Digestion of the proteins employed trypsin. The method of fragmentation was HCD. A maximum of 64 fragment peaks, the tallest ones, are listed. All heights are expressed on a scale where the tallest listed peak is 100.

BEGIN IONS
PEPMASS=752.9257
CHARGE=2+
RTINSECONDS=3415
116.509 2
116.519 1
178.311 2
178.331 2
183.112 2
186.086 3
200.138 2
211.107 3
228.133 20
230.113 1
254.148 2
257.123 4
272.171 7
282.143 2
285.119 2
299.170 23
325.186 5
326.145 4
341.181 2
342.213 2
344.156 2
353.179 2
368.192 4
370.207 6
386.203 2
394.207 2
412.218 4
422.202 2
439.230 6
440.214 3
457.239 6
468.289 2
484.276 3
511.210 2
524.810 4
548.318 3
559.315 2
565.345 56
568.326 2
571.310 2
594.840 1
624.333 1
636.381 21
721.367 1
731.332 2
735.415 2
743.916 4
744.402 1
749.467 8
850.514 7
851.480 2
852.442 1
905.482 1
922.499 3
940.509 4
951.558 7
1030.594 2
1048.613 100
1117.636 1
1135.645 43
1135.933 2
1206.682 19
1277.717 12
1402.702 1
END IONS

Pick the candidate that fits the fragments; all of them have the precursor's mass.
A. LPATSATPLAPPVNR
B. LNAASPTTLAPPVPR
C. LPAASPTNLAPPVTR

Answer: B

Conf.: secure, 99%
Fragment matches: 186.086 int(NA), 200.138 a2, 211.107 b2-NH3, 228.133 b2, 230.113 int(AAS), 257.123 int(NAA), 272.171 y2, 282.143 b3-NH3, 299.170 b3, 342.213 a4, 344.156 int(NAAS), 353.179 b4-NH3, 370.207 b4, 439.230 b5-H2O, 440.214 b5-NH3, 457.239 b5, 468.289 y4, 484.276 int(PTTLA), 524.810 y10 2+, 548.318 y5-NH3, 559.315 y11-H2O 2+, 565.345 y5, 568.326 y11 2+, 594.840 y12-H2O 2+, 636.381 y6, 743.916 precursor-H2O 2+, 749.467 y7, 850.514 y8, 852.442 b9-NH3, 922.499 b10-H2O, 940.509 b10, 951.558 y9, 1030.594 y10-H2O, 1048.613 y10, 1117.636 y11-H2O, 1135.645 y11, 1206.682 y12, 1277.717 y13